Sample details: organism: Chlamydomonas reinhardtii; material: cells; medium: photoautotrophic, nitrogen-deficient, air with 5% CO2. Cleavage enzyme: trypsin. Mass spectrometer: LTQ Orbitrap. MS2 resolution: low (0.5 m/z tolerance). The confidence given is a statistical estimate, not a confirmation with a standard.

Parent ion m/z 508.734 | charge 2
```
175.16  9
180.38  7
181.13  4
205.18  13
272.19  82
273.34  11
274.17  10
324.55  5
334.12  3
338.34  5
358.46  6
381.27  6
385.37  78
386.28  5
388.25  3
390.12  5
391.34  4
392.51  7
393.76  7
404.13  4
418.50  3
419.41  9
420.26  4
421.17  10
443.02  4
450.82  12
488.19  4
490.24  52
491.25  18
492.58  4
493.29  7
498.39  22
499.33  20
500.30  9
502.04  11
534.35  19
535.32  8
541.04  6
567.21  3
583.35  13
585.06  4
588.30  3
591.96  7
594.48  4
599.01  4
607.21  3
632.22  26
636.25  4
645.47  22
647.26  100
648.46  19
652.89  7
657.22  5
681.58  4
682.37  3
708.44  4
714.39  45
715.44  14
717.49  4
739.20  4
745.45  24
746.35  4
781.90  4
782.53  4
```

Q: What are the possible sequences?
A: M(+15.99)GS(+79.97)FLLPR
Confidence in the match: very strong
Other contenders: none in contention

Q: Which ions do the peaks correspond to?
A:
175.16  y1
272.19  y2
385.37  y3
498.39  y4
645.47  y5
205.18  b2
632.22  b5
745.45  b6
714.39  y6-H3PO4
421.17  b4-H3PO4
534.35  b5-H3PO4
647.26  b6-H3PO4
535.32  b5-H3PO4 13C
648.46  b6-H3PO4 13C
715.44  y6-H3PO4 13C
746.35  b6 13C